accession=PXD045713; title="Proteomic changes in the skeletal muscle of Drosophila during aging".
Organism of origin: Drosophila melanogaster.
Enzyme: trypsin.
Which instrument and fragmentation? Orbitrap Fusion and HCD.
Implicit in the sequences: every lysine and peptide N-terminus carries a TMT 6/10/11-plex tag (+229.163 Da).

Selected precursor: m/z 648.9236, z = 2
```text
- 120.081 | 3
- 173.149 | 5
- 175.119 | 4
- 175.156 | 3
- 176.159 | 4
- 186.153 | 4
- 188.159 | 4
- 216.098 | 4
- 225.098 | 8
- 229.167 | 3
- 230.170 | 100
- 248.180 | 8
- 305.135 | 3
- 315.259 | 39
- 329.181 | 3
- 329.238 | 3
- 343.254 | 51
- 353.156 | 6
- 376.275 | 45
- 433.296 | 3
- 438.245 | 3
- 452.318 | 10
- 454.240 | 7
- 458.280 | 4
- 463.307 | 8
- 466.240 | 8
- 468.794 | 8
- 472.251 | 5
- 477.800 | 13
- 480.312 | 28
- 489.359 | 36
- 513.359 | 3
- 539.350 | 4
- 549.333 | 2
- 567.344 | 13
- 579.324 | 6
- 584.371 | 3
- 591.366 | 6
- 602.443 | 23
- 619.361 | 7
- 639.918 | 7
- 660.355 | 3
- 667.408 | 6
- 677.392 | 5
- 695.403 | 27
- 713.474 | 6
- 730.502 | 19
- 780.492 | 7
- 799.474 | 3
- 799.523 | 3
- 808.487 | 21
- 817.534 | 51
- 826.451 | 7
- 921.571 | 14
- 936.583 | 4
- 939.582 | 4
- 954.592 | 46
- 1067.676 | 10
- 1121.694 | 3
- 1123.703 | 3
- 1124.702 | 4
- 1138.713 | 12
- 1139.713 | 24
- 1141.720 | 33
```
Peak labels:
ion	m/z
whole tag	230.170
y1+	376.275
y2+	489.359
b5+	695.403
y3+	602.443
b6+	808.487
y5+	730.502
b7+	921.571
b3+	567.344
prec-H2O++	639.918
a6+	780.492
a5+	667.408
y5-NH3+	713.474
b5-H2O+	677.392
a3+	539.350
b1+	329.238
b3-H2O+	549.333
First choice: VTHAGLLK - 0.95
Modified residues: only the fixed ones | Formula: C54[13C]8H107N13[15N]2O14 | Calculated mass: 1295.8331 Da | Cleavages seen: 5 of 7 | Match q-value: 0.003